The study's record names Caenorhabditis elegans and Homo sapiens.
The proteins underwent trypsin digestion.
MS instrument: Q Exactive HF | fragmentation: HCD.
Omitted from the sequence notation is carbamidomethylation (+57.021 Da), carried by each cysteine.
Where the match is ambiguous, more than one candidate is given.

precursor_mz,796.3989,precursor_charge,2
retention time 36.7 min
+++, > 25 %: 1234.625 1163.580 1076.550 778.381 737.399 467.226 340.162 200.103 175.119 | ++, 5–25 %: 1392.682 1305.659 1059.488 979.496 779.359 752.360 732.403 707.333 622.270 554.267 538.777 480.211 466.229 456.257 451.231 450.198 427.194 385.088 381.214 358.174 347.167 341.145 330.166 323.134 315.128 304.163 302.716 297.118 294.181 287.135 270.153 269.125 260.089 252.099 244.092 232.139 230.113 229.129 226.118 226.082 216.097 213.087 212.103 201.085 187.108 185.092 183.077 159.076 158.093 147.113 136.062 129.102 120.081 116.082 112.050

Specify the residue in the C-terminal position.
Arginine, R.

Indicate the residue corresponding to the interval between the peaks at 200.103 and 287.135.
Gap: 87.032 | Match: serine (S) | Residue mass: 87.032

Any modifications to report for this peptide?
No, nothing to report.

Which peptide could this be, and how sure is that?
AQSAASPGGQPPSPSPR
Confidence in the match: 99%
Could also be: n/a

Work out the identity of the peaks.
175.119 = y1; 456.257 = y4; 737.399 = y7; 979.496 = y10; 1076.550 = y11; 538.777 = y11(2+); 1163.580 = y12; 1234.625 = y13; 1305.659 = y14; 1392.682 = y15; 200.103 = b2; 287.135 = b3; 358.174 = b4; 158.093 = y1-17; 752.360 = y16-17(2+); 183.077 = b2-17; 269.125 = b3-18; 340.162 = b4-18; 341.145 = b4-17; 159.076 = int SA; 185.092 = int SP; 212.103 = int PGG; 216.097 = int QS; 226.118 = int QP; 230.113 = int SAA; 466.229 = int PPSPS

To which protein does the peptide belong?
cGMP-dependent protein kinase egl-4 (egl-4, O76360, Caenorhabditis elegans), residues 122 to 138.

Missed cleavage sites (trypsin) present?
The peptide contains none.